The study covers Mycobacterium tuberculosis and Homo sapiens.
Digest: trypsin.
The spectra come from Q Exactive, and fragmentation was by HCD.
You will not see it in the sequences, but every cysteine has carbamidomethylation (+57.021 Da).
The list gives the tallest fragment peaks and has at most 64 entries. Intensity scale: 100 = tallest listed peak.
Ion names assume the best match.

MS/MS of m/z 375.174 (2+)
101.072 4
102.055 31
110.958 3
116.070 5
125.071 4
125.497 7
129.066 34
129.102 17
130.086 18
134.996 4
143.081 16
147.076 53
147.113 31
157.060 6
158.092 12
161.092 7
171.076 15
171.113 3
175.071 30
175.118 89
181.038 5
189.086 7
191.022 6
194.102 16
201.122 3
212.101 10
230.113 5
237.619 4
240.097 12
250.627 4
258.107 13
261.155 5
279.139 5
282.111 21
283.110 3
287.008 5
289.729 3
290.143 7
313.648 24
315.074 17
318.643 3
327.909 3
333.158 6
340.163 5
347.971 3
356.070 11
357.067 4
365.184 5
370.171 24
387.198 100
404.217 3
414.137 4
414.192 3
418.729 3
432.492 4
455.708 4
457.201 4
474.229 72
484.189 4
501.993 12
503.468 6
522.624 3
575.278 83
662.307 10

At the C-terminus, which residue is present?
Arginine, i.e. R.

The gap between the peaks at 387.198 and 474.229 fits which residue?
The separation is 87.031, consistent with serine (S) at residue mass 87.032.

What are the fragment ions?
147.076: a2; 157.060: b2-H2O; 158.092: y1-NH3; 161.092: int. ST-CO; 171.076: int. ST-H2O; 175.071: b2; 175.118: y1; 189.086: int. ST; 237.619: y4^2; 258.107: b3-H2O; 279.139: y5-H2O^2; 290.143: y2; 370.171: y3-NH3; 387.198: y3; 457.201: y4-NH3; 474.229: y4; 575.278: y5; 662.307: y6

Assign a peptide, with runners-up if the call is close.
SSTSPDR
Estimated probability: 99%

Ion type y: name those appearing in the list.
y1, y2, y3, y4, y5 and y6.